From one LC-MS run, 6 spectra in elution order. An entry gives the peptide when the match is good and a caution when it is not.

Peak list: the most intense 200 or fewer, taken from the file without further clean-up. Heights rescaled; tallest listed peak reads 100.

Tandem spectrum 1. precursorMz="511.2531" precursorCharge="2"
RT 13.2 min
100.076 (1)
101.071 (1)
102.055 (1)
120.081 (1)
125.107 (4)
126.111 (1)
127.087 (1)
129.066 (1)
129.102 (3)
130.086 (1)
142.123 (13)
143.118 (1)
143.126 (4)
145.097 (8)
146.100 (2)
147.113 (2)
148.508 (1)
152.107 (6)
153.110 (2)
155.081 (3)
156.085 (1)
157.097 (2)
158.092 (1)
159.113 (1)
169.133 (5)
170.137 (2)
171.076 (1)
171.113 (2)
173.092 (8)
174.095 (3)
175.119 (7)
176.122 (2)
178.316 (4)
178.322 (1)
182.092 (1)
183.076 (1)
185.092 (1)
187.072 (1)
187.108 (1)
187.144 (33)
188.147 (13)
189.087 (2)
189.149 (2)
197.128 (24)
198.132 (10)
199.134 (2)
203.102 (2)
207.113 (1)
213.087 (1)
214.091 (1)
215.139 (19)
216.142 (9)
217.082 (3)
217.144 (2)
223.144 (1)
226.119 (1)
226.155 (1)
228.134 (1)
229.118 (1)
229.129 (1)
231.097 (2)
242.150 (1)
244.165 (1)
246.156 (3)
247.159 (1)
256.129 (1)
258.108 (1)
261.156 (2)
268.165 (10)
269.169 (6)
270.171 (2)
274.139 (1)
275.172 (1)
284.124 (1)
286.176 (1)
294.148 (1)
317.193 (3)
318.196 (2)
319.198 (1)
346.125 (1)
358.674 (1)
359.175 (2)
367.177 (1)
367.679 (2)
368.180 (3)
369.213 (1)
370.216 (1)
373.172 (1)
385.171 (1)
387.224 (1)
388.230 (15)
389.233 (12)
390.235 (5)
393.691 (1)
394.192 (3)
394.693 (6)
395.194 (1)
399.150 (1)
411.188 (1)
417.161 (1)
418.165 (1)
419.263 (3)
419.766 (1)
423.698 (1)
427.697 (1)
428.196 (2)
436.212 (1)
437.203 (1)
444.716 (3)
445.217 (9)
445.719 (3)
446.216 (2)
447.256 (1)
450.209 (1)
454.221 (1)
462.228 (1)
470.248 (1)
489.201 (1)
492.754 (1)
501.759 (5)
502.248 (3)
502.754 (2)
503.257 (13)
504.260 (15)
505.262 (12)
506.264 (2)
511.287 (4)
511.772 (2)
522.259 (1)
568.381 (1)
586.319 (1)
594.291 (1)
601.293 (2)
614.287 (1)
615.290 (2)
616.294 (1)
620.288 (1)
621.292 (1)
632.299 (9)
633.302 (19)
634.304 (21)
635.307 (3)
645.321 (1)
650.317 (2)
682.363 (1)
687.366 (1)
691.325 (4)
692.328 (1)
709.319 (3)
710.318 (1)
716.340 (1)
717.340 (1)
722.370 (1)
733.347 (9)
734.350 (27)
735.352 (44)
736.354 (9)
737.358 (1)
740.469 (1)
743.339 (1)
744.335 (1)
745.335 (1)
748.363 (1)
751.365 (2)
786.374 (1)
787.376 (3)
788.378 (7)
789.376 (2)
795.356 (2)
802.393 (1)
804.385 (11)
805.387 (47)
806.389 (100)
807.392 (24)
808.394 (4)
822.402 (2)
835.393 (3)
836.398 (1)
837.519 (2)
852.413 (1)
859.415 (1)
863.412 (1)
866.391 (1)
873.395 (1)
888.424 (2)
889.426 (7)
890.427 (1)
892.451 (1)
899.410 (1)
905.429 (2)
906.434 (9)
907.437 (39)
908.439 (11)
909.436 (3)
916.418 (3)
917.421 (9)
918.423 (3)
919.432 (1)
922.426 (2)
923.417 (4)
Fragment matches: 147.11 (y1), 244.17 (y2), 601.29 (y5), 748.36 (y6), 835.39 (y7), 922.43 (y8), 187.11 (b2), 274.14 (b3), 129.10 (y1-H2O), 130.09 (y1-NH3), 226.16 (y2-H2O), 256.13 (b3-H2O), 159.11 (a2), 502.25 (p-H2O++), 101.07 (imm(Q)), 120.08 (imm(F)), 502.75 (p-H2O++ isotope), 836.40 (y7 isotope)
Call: VSSFDQNPK
ID confidence: possible
Lower-ranked matches: QALDM(+15.99)SVNK [unlikely]
Another sequence also explains some of the peaks.
Further peaks fit a co-eluting peptide: LTATEDAAAR (2+), giving 175.12 (y1), 215.14 (b2), 246.16 (y2), 286.18 (b3), 317.19 (y3), 387.22 (b4), 388.23 (y4), 503.26 (y5), 632.30 (y6), 733.35 (y7), 804.39 (y8), 905.43 (y9)

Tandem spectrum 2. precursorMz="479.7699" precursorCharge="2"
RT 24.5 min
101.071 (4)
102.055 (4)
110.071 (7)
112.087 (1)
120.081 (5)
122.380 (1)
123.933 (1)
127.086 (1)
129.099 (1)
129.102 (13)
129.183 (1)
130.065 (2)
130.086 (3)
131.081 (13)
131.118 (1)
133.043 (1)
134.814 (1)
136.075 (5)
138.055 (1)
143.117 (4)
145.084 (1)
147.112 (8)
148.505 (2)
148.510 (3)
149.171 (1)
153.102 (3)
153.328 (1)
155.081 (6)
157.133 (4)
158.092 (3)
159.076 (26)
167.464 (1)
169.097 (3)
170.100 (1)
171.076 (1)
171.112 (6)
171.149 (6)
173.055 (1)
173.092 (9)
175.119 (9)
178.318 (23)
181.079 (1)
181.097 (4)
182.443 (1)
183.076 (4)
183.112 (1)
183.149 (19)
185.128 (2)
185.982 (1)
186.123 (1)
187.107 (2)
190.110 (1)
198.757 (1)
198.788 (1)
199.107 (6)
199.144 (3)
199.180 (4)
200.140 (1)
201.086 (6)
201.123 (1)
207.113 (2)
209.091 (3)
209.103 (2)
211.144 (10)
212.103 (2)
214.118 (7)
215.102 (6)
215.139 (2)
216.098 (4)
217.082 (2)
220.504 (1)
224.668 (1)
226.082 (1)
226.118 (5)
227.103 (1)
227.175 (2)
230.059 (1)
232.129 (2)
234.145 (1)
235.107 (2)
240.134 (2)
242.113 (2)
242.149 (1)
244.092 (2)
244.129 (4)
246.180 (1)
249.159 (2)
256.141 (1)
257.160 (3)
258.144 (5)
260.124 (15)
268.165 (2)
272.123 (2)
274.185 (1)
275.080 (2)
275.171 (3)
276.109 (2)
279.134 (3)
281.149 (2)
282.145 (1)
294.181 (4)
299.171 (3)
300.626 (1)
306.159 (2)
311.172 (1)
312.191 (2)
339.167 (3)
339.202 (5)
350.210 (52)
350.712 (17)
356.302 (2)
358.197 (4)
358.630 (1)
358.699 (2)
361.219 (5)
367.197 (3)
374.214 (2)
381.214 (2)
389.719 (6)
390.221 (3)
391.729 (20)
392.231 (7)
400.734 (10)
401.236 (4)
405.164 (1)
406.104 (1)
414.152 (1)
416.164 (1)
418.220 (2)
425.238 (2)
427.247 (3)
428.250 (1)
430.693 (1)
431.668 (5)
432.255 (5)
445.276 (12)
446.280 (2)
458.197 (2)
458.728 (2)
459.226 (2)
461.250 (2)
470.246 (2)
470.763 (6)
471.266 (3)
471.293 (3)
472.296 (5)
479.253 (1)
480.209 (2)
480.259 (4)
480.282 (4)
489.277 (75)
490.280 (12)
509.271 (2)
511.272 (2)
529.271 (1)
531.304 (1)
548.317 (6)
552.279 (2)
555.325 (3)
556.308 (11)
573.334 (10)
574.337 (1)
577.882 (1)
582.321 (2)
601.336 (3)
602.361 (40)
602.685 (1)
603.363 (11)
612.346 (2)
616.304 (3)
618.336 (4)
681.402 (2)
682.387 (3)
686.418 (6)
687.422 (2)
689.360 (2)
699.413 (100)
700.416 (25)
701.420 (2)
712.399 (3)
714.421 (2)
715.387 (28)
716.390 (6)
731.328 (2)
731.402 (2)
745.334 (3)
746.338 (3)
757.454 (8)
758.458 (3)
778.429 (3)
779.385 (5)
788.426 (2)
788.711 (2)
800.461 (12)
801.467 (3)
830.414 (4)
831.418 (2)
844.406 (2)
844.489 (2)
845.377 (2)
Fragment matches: 175.12 (y1), 274.19 (y2), 361.22 (y3), 432.26 (y4), 489.28 (y5), 602.36 (y6), 699.41 (y7), 350.21 (y7++), 800.46 (y8), 400.73 (y8++), 159.08 (b2), 260.12 (b3), 158.09 (y1-NH3), 257.16 (y2-NH3), 681.40 (y7-H2O), 682.39 (y7-NH3), 391.73 (y8-H2O++), 427.25 (y9-H2O++), 242.11 (b3-H2O), 339.17 (b4-H2O), 509.27 (b6-H2O), 131.08 (a2), 232.13 (a3), 470.76 (p-H2O++), 143.12 (int LG-CO), 155.08 (int AT-H2O), 169.10 (int SV-H2O), 171.11 (int LG), 173.09 (int AT), 181.10 (int TP-H2O), 183.15 (int PL-CO), 187.11 (int SV), 199.11 (int TP), 211.14 (int PL), 216.10 (int GAS), 240.13 (int ASV-H2O), 242.15 (int LGA), 258.14 (int ASV), 268.17 (int PLG), 294.18 (int TPL-H2O), 312.19 (int TPL), 339.20 (int PLGA), 112.09 (imm(R-NH3)), 350.71 (y7++ isotope), 392.23 (y8-H2O++ isotope), 401.24 (y8++ isotope), 471.27 (p-H2O++ isotope), 490.28 (y5 isotope), 603.36 (y6 isotope), 700.42 (y7 isotope), 701.42 (y7 2nd isotope), 801.47 (y8 isotope)
Call: SATPLGASVR
ID confidence: confident
Molecular formula: C40H71N13O14
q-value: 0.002
Residues the ladder does not order: S1-A2

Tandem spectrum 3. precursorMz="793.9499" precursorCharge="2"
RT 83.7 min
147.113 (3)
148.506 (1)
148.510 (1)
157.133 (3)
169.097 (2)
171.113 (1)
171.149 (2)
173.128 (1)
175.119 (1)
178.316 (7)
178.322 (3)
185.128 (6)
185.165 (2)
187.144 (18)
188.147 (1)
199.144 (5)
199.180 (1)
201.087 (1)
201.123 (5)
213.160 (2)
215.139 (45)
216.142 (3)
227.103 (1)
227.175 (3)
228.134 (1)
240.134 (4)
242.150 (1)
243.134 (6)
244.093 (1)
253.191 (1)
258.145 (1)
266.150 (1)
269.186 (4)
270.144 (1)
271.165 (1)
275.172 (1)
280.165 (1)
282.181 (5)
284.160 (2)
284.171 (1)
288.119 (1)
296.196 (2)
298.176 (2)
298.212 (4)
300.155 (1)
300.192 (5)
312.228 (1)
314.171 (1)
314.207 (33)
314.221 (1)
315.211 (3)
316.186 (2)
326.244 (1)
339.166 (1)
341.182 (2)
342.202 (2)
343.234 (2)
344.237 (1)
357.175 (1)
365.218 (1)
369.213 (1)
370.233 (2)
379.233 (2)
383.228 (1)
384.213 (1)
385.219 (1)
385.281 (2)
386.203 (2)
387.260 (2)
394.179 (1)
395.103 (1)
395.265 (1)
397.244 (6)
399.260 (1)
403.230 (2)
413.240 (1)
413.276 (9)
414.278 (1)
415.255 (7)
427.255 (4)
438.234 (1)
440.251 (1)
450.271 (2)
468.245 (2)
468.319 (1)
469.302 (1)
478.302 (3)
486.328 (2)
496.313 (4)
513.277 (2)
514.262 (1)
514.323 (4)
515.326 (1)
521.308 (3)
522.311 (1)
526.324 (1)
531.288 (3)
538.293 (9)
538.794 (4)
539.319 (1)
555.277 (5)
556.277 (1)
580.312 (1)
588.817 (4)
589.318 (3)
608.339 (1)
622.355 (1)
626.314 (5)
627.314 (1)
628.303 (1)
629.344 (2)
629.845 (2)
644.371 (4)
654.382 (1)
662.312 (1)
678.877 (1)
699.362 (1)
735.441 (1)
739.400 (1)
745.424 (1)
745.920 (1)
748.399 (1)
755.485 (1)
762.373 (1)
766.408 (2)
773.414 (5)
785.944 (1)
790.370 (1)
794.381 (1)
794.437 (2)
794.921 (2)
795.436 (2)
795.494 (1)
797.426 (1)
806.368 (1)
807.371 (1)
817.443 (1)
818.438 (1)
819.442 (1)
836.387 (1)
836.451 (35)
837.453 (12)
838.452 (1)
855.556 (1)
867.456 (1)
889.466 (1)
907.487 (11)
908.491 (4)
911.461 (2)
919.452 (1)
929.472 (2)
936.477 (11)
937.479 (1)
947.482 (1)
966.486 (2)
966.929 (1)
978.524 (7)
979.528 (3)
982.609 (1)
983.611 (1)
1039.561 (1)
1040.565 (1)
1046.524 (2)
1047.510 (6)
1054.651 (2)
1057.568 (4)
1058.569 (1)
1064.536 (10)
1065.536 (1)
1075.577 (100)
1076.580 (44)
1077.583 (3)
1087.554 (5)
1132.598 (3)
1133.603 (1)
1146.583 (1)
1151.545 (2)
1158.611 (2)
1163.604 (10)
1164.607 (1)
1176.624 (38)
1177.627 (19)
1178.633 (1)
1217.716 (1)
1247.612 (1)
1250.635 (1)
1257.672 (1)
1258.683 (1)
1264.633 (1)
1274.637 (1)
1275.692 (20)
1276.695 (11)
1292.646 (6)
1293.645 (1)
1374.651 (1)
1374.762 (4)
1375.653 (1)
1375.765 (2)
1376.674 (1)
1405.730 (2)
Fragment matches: none made
Call: unknown

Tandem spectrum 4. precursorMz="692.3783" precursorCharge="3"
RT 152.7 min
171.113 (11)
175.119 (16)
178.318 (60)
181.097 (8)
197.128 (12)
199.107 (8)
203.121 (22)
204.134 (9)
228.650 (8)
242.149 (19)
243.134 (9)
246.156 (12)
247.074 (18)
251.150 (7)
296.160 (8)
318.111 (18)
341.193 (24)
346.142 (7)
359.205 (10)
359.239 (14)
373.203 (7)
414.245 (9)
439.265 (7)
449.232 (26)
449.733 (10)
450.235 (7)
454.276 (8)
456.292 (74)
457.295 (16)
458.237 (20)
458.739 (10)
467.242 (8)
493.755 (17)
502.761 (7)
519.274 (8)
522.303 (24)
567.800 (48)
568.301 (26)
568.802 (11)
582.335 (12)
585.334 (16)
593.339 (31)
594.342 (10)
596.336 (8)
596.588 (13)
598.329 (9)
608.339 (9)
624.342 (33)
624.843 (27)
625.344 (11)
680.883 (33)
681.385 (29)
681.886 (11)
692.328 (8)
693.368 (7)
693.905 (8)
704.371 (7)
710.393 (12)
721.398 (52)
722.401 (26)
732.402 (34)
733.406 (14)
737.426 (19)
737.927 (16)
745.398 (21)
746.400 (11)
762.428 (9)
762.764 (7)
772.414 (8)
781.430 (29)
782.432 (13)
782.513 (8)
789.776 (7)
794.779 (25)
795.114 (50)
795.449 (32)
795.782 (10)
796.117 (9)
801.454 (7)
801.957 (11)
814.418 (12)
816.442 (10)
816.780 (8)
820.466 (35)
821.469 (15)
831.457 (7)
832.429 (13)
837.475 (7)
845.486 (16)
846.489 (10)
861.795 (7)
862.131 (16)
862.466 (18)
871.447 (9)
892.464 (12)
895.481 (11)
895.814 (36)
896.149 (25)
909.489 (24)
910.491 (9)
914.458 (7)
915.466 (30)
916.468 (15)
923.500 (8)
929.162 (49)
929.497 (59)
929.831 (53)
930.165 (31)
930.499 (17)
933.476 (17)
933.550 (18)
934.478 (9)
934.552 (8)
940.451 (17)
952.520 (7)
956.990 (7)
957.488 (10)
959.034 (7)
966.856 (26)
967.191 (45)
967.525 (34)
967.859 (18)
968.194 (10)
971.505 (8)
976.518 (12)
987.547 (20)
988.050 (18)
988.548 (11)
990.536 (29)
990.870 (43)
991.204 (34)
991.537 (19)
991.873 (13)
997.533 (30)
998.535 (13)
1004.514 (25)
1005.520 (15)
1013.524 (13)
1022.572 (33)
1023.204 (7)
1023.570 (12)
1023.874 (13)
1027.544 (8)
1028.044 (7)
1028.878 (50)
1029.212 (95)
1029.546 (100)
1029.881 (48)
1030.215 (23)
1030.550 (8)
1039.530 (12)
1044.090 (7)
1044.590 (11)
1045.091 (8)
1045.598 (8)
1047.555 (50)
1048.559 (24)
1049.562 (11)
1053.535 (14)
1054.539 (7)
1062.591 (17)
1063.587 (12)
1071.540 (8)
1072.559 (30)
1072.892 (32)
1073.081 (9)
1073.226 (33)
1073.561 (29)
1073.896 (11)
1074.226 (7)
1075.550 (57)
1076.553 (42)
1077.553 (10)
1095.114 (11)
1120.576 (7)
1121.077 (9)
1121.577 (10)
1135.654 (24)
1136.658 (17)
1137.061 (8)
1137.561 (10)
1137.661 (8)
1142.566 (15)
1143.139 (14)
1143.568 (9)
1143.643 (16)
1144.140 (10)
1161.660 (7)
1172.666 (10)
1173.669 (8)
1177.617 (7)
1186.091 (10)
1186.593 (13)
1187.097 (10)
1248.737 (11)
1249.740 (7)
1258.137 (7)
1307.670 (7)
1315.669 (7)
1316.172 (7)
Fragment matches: 175.12 (y1), 246.16 (y2), 359.24 (y3), 522.30 (y4), 593.34 (y5), 721.40 (y6), 820.47 (y7), 933.55 (y8), 1062.59 (y9), 1161.66 (y10), 914.46 (b10), 1013.52 (b11), 1142.57 (b12), 704.37 (y6-NH3), 1044.59 (y9-H2O), 608.34 (y11-NH3++), 594.34 (y5 isotope), 722.40 (y6 isotope), 821.47 (y7 isotope), 934.55 (y8 isotope), 1045.60 (y9-H2O isotope), 1063.59 (y9 isotope), 1143.57 (b12 isotope)
Call: AALEAGQTTAVELVQAYLAR
ID confidence: probable
Molecular formula: C91H151N25O30
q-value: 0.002
Residues the ladder does not order: A1-A10

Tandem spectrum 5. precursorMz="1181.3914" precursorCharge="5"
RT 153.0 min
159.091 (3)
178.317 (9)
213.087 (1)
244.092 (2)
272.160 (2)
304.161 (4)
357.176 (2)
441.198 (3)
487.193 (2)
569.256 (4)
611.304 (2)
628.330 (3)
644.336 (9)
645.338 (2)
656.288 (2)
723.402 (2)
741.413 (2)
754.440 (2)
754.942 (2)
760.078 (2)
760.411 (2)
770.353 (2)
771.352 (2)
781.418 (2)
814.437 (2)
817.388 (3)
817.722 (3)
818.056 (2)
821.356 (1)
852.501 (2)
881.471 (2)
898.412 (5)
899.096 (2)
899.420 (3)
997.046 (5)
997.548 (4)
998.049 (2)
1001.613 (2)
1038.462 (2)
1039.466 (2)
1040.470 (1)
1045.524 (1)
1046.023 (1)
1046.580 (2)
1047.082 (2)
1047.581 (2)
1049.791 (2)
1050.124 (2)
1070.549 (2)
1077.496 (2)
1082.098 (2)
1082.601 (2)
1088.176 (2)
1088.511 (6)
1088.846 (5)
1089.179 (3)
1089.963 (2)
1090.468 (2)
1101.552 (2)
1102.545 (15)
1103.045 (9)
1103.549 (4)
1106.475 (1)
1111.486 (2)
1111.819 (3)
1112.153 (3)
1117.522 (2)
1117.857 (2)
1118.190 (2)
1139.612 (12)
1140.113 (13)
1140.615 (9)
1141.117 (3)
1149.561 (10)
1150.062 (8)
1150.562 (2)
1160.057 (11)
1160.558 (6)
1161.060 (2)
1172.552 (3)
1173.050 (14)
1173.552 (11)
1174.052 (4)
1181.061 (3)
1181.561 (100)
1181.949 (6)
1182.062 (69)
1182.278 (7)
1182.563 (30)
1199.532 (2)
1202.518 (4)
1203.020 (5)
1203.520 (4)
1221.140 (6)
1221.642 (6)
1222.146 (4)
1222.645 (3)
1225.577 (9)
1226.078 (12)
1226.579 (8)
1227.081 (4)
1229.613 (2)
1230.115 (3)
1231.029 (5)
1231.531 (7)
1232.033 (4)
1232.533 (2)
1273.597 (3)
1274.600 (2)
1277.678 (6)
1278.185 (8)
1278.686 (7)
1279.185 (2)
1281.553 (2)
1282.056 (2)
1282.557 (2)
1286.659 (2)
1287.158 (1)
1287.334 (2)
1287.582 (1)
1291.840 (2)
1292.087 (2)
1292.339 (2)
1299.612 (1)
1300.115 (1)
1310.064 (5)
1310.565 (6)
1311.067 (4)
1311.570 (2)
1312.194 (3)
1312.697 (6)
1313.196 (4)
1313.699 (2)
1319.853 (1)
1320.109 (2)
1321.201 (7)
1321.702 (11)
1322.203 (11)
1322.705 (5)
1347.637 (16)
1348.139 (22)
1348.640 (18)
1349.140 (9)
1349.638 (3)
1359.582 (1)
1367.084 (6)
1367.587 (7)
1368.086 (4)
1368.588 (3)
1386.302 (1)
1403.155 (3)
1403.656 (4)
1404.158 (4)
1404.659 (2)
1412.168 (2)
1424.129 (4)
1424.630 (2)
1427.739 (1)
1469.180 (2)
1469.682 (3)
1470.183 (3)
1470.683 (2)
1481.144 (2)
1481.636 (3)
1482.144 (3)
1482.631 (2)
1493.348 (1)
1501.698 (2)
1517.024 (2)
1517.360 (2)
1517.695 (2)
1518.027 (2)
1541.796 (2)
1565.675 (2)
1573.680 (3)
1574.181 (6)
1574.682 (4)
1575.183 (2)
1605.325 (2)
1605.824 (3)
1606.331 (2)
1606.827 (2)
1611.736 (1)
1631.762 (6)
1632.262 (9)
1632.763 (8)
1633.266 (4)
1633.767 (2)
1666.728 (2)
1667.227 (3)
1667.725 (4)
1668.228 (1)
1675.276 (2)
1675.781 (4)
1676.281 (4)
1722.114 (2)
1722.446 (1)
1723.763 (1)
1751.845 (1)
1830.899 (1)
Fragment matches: none made
Call: unassigned

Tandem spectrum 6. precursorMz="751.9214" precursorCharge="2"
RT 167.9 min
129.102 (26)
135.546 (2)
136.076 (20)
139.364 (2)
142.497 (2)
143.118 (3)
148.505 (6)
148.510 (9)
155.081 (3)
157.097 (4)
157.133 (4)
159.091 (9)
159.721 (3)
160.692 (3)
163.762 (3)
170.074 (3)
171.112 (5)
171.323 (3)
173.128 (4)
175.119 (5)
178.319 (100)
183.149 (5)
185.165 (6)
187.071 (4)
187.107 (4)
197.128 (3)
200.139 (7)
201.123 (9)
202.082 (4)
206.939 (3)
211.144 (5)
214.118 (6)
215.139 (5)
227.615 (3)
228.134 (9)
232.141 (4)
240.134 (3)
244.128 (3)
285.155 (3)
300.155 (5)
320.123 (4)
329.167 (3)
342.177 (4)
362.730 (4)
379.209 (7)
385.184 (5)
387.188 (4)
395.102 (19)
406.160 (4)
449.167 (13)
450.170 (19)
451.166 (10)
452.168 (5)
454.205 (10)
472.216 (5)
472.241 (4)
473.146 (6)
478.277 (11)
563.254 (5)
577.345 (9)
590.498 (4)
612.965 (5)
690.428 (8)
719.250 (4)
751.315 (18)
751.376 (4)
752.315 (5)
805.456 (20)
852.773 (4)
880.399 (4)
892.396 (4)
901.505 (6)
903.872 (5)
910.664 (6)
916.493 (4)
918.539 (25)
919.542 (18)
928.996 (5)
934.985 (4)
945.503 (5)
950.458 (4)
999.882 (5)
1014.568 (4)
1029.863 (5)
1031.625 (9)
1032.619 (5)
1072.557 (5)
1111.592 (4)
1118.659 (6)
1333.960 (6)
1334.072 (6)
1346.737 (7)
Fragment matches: none made
Call: no peptide assigned

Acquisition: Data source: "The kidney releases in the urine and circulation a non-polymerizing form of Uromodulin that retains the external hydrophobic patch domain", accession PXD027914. Conditions of this sample: organism: Homo sapiens; method: Orbitrap Fusion Lumos, trypsin digest, EThcD. The proteins had been digested by trypsin. The data were collected using HCD fragmentation.